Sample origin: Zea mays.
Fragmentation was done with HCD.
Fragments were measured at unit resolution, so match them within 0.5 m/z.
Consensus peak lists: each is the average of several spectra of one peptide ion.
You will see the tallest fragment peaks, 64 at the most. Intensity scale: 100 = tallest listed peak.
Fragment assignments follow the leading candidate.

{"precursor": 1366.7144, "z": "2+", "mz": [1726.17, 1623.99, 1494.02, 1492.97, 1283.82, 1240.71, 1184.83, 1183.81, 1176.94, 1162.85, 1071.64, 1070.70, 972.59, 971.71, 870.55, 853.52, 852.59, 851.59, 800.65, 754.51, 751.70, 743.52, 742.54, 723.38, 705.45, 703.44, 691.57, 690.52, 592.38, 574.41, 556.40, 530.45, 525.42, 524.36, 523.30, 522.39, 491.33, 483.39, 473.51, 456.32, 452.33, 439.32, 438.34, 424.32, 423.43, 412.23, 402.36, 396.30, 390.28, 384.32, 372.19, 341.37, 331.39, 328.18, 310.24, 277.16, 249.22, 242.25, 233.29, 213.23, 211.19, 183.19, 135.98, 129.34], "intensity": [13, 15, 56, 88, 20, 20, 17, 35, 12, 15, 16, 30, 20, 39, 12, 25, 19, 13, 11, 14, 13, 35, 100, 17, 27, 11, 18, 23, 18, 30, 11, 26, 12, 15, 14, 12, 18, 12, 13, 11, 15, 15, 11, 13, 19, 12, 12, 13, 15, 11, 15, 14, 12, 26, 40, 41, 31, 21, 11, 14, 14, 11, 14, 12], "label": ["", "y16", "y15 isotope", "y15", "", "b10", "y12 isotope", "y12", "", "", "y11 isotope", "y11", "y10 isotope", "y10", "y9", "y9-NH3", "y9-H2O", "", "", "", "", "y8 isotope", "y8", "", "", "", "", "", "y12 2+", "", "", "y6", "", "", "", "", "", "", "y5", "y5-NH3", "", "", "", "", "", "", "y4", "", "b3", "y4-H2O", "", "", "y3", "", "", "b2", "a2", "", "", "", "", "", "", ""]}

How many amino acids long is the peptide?
It has 25 residues.

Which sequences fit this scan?
EFLQPTEYTMPLVLVTQPDGAAIAK, 0.99

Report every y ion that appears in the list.
y3, y4, y5, y6, y8, y9, y10, y11, y12, y15 and y16.